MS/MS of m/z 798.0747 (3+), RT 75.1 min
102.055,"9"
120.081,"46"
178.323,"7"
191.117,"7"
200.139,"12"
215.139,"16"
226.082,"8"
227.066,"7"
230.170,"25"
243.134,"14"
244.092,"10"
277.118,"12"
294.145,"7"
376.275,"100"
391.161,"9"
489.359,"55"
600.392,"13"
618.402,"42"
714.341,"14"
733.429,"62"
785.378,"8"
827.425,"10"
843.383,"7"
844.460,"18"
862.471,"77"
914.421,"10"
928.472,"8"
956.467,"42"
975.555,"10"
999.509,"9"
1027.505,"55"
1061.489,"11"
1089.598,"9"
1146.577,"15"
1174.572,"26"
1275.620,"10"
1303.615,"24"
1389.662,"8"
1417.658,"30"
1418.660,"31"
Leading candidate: [TMT6plex]-IQNNWS[Dehydrated]YGENIDEELK[TMT6plex] [0.30]; alternatively [TMT6plex]-IQNNWS[Dehydrated]YGENIEDELK[TMT6plex] [0.05]
Two adjacent residues could be the other way round.
Measured neutral mass: 2391.202 Da
Matched peaks for the leading candidate:
102.055,"9" [Imm-E]
120.081,"46" [unassigned]
178.323,"7" [unassigned]
191.117,"7" [unassigned]
200.139,"12" [unassigned]
215.139,"16" [int EL-CO]
226.082,"8" [int EN-H2O]
227.066,"7" [unassigned]
230.170,"25" [intact tag]
243.134,"14" [int EL]
244.092,"10" [int EN]
277.118,"12" [unassigned]
294.145,"7" [unassigned]
376.275,"100" [y(1)]
391.161,"9" [unassigned]
489.359,"55" [y(2)]
600.392,"13" [y(3)-H2O]
618.402,"42" [y(3)]
714.341,"14" [unassigned]
733.429,"62" [unassigned]
785.378,"8" [unassigned]
827.425,"10" [unassigned]
843.383,"7" [unassigned]
844.460,"18" [y(5)-H2O]
862.471,"77" [y(5)]
914.421,"10" [unassigned]
928.472,"8" [unassigned]
956.467,"42" [unassigned]
975.555,"10" [y(6)]
999.509,"9" [unassigned]
1027.505,"55" [unassigned]
1061.489,"11" [unassigned]
1089.598,"9" [y(7)]
1146.577,"15" [unassigned]
1174.572,"26" [b(8)]
1275.620,"10" [unassigned]
1303.615,"24" [b(9)]
1389.662,"8" [unassigned]
1417.658,"30" [b(10)]
1418.660,"31" [b(10) M+1]

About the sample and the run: Organism: Mus musculus. The sample: strain: C57BL/6J; material: quadriceps muscle; extract: TiO2 phosphopeptide enrichment (acetyl-lysine flow-through); sex: female; mixed groups: young, aged, aged + Corylin, pooled reference. For digestion, trypsin was used. Note that the instrument was Orbitrap Fusion Lumos.